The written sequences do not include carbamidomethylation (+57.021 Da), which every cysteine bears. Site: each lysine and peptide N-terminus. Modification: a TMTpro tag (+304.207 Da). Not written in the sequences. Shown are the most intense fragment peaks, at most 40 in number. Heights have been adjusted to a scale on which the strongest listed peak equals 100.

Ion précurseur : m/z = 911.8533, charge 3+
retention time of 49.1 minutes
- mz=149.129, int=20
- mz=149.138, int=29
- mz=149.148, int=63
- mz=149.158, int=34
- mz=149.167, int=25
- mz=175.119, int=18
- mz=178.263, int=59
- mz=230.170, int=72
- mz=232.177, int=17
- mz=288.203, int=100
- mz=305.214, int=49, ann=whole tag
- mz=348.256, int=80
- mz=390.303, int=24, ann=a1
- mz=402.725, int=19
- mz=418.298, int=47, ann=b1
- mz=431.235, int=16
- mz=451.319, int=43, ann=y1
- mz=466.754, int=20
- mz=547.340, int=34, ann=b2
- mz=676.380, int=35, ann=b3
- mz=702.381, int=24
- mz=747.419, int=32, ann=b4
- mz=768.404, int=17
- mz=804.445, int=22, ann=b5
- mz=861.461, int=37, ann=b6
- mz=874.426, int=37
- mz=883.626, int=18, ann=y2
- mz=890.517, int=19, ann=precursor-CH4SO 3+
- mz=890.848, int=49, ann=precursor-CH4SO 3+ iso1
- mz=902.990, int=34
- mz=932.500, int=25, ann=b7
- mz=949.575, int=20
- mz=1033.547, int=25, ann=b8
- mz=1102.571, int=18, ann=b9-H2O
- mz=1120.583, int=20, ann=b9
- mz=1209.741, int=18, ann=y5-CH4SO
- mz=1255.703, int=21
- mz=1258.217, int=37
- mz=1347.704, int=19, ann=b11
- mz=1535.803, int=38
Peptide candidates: {"LEEAGGATSVQIEM[Oxidation]NKK": "very high"}
PTMs: oxidation on M14 | Elemental formula: C99[13C]21H204N24[15N]6O38S | Calculated mass: 2732.5200 Da | Backbone bonds with an ion: 12 of 16 | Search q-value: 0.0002 | Precursor neutral mass: 2732.538 Da

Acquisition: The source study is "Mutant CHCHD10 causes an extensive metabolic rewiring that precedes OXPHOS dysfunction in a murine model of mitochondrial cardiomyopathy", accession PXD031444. The sample material stems from Mus musculus. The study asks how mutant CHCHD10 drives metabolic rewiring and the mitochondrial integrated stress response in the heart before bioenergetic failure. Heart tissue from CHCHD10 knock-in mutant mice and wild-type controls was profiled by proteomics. Recorded for this sample: material: heart. Protease for the digest: trypsin. Mass spectrometer: Orbitrap Fusion Lumos. Fragmentation method: HCD.